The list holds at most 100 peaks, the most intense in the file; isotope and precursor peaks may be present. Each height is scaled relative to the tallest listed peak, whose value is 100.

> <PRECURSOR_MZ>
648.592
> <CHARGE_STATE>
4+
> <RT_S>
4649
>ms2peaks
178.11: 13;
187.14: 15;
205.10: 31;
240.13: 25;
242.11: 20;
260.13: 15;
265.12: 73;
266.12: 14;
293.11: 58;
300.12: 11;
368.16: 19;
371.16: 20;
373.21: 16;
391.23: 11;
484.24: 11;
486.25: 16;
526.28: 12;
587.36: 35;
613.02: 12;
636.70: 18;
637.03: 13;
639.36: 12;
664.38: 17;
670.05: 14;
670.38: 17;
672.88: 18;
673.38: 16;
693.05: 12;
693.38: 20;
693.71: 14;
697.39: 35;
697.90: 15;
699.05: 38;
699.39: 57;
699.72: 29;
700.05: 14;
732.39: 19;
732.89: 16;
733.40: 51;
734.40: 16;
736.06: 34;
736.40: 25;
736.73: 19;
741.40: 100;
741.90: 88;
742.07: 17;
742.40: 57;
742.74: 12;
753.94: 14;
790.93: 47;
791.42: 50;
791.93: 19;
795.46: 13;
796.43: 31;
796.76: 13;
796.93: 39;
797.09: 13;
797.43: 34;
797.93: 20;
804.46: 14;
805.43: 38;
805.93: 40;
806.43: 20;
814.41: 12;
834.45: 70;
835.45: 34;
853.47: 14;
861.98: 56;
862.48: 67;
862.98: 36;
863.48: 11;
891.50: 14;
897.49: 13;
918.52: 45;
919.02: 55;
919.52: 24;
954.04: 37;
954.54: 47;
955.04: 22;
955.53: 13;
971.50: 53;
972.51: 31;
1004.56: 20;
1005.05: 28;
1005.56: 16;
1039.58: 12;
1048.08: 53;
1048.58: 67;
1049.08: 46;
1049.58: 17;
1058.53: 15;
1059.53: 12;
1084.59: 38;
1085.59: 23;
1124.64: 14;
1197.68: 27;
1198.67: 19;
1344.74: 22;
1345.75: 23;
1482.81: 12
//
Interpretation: GFYESTALIQHFIIHTGERPFK
Confidence: 99%
Alternatives: nothing close
Elemental formula: C122H179N31O32
Backbone bonds with an ion: 16 of 21
From protein: Zinc finger protein 460 (ZNF460, Q14592)
Location: 316-337
Taxon: Homo sapiens
Precursor neutral mass: 2590.339 Da
Fragment annotation: {"391.23": "y3", "733.40": "y6", "834.45": "y7", "971.50": "y8", "486.25": "y8^2", "1084.59": "y9", "1197.68": "y10", "1344.74": "y11", "672.88": "y11^2", "741.40": "y12^2", "805.43": "y13^2", "861.98": "y14^2", "918.52": "y15^2", "954.04": "y16^2", "1004.56": "y17^2", "670.05": "y17^3", "1048.08": "y18^2", "699.05": "y18^3", "742.07": "y19^3", "796.43": "y20^3", "205.10": "b2", "368.16": "b3", "732.39": "y12-18^2", "796.93": "y13-17^2", "853.47": "y14-17^2", "242.11": "internal STA-18", "260.13": "internal STA", "265.12": "internal YE-28", "266.12": "internal QH", "293.11": "internal YE", "373.21": "internal STAL", "526.28": "internal IQHF", "670.38": "y17^3 M+1", "673.38": "y11^2 M+1", "699.39": "y18^3 M+1", "699.72": "y18^3 M+2", "700.05": "y18^3 M+3", "732.89": "y12-18^2 M+1", "734.40": "y6 M+1", "741.90": "y12^2 M+1", "742.40": "y12^2 M+2", "796.76": "y20^3 M+1", "797.09": "y20^3 M+2", "797.43": "y20^3 M+3", "805.93": "y13^2 M+1", "806.43": "y13^2 M+2", "835.45": "y7 M+1", "862.48": "y14^2 M+1", "862.98": "y14^2 M+2", "863.48": "y14^2 M+3", "919.02": "y15^2 M+1", "919.52": "y15^2 M+2", "954.54": "y16^2 M+1", "955.04": "y16^2 M+2", "972.51": "y8 M+1", "1005.05": "y17^2 M+1", "1005.56": "y17^2 M+2", "1048.58": "y18^2 M+1", "1049.08": "y18^2 M+2", "1049.58": "y18^2 M+3", "1085.59": "y9 M+1", "1198.67": "y10 M+1", "1345.75": "y11 M+1"}

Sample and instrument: Sample: Homo sapiens. Conditions of this sample: strain: U2OS; treatment: hydroxyurea; time: 24 h; extract: His10-SUMO-2 conjugate purification (denaturing). Digestion of the proteins employed trypsin. Fragmentation technique: HCD.